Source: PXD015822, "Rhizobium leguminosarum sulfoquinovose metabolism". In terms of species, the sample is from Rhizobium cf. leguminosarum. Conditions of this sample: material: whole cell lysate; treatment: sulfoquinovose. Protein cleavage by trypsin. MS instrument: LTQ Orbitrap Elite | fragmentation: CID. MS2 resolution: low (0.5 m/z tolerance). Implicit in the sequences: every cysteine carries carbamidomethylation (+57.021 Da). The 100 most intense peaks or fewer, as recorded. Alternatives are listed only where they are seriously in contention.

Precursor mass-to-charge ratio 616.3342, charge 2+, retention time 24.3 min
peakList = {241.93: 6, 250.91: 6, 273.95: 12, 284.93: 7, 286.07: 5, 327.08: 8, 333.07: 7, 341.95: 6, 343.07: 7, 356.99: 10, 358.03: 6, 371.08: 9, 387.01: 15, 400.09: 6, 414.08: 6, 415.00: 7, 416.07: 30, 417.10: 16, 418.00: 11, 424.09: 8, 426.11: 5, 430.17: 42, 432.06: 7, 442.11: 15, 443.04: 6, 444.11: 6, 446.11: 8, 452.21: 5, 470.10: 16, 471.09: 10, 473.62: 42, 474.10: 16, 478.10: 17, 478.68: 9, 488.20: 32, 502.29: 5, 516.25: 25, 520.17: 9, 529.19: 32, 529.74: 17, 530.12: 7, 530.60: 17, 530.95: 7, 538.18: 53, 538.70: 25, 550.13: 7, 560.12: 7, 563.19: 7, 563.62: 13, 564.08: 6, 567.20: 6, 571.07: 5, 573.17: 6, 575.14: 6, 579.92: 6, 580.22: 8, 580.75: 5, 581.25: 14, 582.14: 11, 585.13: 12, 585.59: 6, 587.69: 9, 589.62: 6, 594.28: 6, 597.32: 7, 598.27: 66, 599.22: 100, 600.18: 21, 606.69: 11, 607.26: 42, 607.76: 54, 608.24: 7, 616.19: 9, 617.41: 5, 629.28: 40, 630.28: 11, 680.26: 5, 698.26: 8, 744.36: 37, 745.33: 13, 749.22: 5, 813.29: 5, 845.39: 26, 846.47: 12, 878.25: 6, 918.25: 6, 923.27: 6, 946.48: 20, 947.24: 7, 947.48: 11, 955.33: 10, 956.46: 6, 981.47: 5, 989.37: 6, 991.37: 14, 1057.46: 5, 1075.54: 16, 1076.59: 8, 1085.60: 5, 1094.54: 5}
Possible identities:
1. GVETTDLVNKR (confidence 99%)
Chemical formula: C51H90N16O19; Error: -2.4 ppm; Share of listed intensity explained: 33%; Bonds covered: 6 of 10; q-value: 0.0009
Assignments: [(387.01, "b4"), (470.10, "b5-H2O"), (473.62, "y8(2+)"), (488.20, "b5"), (516.25, "y4"), (529.19, "b10(2+) or y9-H2O(2+)"), (538.18, "y9(2+)"), (585.13, "b6-H2O"), (607.26, "precursor-H2O(2+)"), (629.28, "y5"), (630.28, "y5 M+1"), (698.26, "b7-H2O"), (744.36, "y6"), (745.33, "y6 M+1"), (845.39, "y7"), (846.47, "y7 M+1"), (946.48, "y8"), (1075.54, "y9"), (1076.59, "y9 M+1")]